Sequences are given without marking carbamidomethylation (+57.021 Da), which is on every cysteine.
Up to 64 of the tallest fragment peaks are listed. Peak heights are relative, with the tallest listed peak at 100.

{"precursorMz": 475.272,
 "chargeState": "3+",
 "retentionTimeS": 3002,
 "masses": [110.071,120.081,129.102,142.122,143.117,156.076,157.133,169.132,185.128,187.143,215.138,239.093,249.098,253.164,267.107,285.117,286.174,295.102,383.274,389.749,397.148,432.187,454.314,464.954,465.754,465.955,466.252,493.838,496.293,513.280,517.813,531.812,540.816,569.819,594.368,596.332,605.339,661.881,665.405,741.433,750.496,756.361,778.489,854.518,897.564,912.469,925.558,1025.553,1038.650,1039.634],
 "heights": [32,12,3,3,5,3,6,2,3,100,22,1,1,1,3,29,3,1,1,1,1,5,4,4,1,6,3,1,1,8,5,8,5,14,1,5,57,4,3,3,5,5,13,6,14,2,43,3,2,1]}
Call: TLALLRPNLFHE
Confidence: confident
Modified residues: none
Molecular formula: C66H106N18O17
Calculated monoisotopic mass: 1422.7983 Da
Share of listed intensity explained: 68%
Cleavages seen: 8 of 11
Source protein: Thioredoxin domain-containing protein 3 (NME8, Q8N427)
Observed mass: 1422.794 Da
Fragment matches: 110.071 (imm(H)) | 120.081 (imm(F)) | 157.133 (internal LA-CO) | 185.128 (internal LA) | 187.143 (a2) | 215.138 (b2) | 267.107 (y2-H2O) | 285.117 (y2) | 286.174 (b3) | 383.274 (internal LLR) | 432.187 (y3) | 454.314 (internal ALLR) | 513.280 (y8^2) | 569.819 (y9^2) | 596.332 (y10-H2O^2) | 605.339 (y10^2) | 661.881 (y11^2) | 756.361 (y6) | 912.469 (y7) | 1025.553 (y8)

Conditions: Taxonomy: Homo sapiens. Peptides were fragmented with HCD.